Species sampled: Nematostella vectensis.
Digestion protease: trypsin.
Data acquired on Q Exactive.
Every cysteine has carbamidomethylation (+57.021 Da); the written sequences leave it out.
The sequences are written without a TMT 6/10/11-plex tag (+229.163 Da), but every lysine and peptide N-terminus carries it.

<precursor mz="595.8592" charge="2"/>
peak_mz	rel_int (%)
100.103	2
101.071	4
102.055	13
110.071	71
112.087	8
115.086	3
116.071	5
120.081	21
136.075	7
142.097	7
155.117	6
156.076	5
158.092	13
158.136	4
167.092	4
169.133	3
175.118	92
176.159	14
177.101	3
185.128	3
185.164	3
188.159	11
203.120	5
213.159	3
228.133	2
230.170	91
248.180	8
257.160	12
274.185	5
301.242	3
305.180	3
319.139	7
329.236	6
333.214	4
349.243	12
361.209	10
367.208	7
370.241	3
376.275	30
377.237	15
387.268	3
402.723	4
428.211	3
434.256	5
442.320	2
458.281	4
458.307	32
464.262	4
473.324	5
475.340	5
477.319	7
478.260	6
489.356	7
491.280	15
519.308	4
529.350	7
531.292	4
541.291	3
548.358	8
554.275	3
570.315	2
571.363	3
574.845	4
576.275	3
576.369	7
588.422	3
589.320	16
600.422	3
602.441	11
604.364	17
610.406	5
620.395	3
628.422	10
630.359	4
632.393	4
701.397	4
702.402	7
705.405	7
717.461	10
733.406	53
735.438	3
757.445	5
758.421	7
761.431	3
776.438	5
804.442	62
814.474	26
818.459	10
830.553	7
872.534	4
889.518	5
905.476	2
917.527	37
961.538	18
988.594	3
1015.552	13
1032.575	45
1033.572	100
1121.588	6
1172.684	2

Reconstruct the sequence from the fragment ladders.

The 2+ precursor at m/z 595.8592 corresponds to a neutral mass of 1189.704 Da.

Take water plus a proton (19.018) as the start and read the y series from the C-terminus:
y1 175.118: +156.100 = R
y2 274.185: +99.067 = V
y3 387.268: +113.083 = L/I
y4 458.307: +71.039 = A
y(n) 814.474: +356.167 = an open gap
Gap from the last y ion to MH+: 376.24 = F with the terminal +229.16

Reading from the N-terminal end, the b series starts at a proton (1.007):
b1 377.237: +376.230 = F with the terminal +229.16
b2 434.256: +57.019 = G
b3 491.280: +57.024 = G
b4 604.364: +113.084 = L/I
b5 733.406: +129.042 = E
b6 804.442: +71.036 = A
b7 917.527: +113.085 = L/I
Remainder from the last b ion to MH+ minus water: 255.17 = maybe R + V; order not shown

This spectrum was matched to FGGIEALVR, which has a computed mass of 1189.702 Da. Telling L from I takes more than these masses.

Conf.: secure
Peak annotations: {"175.118": "y(1)", "230.170": "tag ion", "804.442": "b(6)", "733.406": "b(5)", "917.527": "b(7)", "458.307": "y(4)", "814.474": "y(8)", "120.081": "Imm-F", "604.364": "b(4)", "377.237": "b(1)", "491.280": "b(3)", "158.092": "y(1)-17", "102.055": "Imm-E", "257.160": "y(2)-17", "349.243": "a(1)", "112.087": "Imm-R-17", "576.369": "a(4)", "434.256": "b(2)", "274.185": "y(2)", "370.241": "y(3)-17", "387.268": "y(3)", "228.133": "internal GGI"}